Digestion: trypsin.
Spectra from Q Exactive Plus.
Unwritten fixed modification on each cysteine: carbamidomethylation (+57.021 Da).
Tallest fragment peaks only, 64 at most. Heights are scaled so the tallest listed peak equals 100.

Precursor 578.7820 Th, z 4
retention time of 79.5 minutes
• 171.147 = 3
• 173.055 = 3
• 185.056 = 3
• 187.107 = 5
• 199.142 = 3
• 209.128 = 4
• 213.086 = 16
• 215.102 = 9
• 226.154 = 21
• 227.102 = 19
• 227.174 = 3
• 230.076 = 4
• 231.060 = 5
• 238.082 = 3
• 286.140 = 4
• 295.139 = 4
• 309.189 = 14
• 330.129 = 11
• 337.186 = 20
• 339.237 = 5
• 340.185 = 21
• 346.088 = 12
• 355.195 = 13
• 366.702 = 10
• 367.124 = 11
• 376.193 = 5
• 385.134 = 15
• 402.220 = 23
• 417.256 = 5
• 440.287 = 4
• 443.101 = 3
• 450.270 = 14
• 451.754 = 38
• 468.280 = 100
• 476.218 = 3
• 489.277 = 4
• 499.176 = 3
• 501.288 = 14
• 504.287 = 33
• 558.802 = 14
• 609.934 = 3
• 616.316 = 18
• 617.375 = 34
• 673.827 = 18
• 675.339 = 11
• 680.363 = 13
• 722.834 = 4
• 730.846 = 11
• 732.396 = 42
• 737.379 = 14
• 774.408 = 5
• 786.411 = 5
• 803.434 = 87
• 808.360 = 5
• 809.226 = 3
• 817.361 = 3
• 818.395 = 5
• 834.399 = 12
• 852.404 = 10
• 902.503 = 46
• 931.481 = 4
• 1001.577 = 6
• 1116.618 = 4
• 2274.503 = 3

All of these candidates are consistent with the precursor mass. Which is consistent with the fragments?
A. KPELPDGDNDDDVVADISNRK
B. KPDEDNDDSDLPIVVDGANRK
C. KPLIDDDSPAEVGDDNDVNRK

A = KPELPDGDNDDDVVADISNRK. Matched b and y ions stand at 23 for A, 3 for B and 4 for C.

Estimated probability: 99%
Matched peaks: VV-CO internal at 171.15, DG internal at 173.06, DV-CO internal at 187.11, VV internal at 199.14, y3(2+) at 209.13, PD internal at 213.09, DV internal at 215.10, b2 at 226.15, PE internal at 227.10, DN internal at 230.08, DD internal at 231.06, VAD internal at 286.14, y5(2+) at 309.19, DDV internal at 330.13, b3-H2O at 337.19, PEL internal at 340.19, DDD internal at 346.09, b3 at 355.20, y6(2+) at 366.70, PDGD internal at 385.13, y7(2+) at 402.22, y3 at 417.26, a4 at 440.29, b4-H2O at 450.27, y8(2+) at 451.75, b4 at 468.28, PDGDN internal at 499.18, y9(2+) at 501.29, y4 at 504.29, y10(2+) at 558.80, y11(2+) at 616.32, y5 at 617.38, y12(2+) at 673.83, b6 at 680.36, y13(2+) at 730.85, y6 at 732.40, b7 at 737.38, y7-NH3 at 786.41, y7 at 803.43, y15-NH3(2+) at 808.36, b8-H2O at 834.40, b8 at 852.40, y8 at 902.50, y9 at 1001.58